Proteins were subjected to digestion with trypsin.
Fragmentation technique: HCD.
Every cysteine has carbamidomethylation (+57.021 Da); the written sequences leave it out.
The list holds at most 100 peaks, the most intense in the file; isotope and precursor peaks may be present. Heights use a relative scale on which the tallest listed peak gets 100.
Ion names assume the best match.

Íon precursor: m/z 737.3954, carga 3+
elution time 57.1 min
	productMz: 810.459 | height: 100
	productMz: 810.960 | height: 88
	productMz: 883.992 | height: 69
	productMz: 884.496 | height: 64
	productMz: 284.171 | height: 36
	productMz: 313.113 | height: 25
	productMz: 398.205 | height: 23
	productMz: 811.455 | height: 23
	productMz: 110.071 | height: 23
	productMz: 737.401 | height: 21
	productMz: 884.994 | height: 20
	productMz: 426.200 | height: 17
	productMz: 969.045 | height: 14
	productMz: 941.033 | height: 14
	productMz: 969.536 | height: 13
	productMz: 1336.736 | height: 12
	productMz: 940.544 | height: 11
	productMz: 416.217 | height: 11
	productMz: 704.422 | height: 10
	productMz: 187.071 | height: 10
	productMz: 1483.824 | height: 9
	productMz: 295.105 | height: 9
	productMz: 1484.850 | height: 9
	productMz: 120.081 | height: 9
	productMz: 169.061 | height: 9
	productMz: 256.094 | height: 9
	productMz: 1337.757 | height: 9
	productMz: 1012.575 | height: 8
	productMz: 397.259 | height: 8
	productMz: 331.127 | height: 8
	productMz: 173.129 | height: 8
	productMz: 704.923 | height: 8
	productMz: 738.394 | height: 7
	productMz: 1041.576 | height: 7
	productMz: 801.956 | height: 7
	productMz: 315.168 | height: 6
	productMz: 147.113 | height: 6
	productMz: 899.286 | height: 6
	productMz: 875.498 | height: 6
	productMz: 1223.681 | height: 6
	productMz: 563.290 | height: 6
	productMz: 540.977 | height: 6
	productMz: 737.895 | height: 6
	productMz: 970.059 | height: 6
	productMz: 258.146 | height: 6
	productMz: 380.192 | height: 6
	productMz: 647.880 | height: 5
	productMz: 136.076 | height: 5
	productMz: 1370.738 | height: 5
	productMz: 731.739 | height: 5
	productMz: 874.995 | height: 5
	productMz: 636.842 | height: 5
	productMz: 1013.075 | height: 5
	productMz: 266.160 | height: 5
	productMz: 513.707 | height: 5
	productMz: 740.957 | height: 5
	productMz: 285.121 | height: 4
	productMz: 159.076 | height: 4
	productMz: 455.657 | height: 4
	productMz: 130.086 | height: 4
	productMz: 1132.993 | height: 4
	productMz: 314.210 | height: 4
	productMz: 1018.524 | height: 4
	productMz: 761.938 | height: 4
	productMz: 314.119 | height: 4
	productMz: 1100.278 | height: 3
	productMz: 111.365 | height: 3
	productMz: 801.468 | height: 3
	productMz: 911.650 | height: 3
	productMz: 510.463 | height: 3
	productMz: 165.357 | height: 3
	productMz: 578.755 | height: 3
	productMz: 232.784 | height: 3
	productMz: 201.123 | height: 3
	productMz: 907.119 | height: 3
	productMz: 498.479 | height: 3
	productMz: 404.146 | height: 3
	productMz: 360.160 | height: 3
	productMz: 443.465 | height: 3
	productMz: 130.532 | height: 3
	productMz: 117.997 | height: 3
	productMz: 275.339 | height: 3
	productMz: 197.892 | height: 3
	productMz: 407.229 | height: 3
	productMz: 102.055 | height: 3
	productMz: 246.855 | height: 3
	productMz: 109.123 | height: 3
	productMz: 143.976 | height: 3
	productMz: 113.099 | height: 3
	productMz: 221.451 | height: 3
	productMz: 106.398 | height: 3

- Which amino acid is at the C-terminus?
  It is lysine (K).

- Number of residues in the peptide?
  Residue count: 20.

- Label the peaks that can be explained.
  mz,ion
102.06,a1
110.07,imm(H)
120.08,imm(F)
130.09,y1-NH3
147.11,y1
159.08,a2
169.06,b2-H2O
187.07,b2
256.09,b3-H2O
258.15,internal SGL
266.16,y2-H2O
284.17,y2
313.11,b4-H2O
314.12,b4-H2O M+1
315.17,internal GSGL
331.13,b4
360.16,internal FPD
397.26,y3
426.20,b5-H2O
647.88,y11^2
704.42,y12^2
704.92,y12^2 M+1
731.74,parent-NH3^3
737.40,parent^3
761.94,y13^2
801.47,y14-H2O^2
801.96,y14-NH3^2
810.46,y14^2
810.96,y14^2 M+1
811.46,y14^2 M+2
875.00,y15-H2O^2
875.50,y15-H2O^2 M+1
883.99,y15^2
884.50,y15^2 M+1
884.99,y15^2 M+2
940.54,y16^2
969.05,y17^2
1012.58,y18^2
1013.08,y18^2 M+1

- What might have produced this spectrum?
  EGSGLFPDLLVRETEAVIHK (0.99)